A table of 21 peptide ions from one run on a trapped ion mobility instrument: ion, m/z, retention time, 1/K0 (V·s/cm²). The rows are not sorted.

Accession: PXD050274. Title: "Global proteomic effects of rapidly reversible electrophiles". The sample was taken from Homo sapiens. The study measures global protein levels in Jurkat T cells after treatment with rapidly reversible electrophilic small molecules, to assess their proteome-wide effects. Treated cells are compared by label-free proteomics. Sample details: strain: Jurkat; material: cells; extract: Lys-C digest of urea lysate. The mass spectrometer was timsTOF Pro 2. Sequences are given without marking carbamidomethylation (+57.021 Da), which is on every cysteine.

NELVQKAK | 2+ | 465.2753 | 13.1 min | 0.767
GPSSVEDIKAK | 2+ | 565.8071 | 17.5 min | 0.878
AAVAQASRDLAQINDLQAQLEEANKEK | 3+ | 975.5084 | 35.8 min | 1.099
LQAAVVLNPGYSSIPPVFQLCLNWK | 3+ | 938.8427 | 52.7 min | 1.163
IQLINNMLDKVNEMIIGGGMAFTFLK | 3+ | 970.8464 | 56.7 min | 1.186
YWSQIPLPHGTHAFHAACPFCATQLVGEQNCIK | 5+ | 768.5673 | 37.0 min | 1.034
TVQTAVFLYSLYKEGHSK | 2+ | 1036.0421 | 37.2 min | 1.261
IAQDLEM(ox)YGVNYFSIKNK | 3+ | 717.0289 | 36.0 min | 0.951
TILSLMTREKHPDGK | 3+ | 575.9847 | 25.6 min | 0.825
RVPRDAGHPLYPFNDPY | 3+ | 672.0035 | 30.4 min | 0.908
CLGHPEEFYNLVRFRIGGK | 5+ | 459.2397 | 36.8 min | 0.791
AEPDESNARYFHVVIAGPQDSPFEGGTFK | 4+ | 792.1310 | 37.4 min | 1.018
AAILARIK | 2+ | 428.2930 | 22.9 min | 0.786
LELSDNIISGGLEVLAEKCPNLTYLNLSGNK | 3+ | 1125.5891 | 51.1 min | 1.098
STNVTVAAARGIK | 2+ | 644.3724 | 21.3 min | 0.964
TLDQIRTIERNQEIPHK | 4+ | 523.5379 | 25.2 min | 0.765
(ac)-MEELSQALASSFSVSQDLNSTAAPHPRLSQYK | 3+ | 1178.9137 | 50.0 min | 1.212
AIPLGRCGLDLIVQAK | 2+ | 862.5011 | 37.2 min | 1.152
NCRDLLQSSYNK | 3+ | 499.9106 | 22.3 min | 0.731
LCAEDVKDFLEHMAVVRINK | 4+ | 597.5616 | 44.1 min | 0.829
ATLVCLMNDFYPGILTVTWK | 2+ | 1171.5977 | 56.0 min | 1.255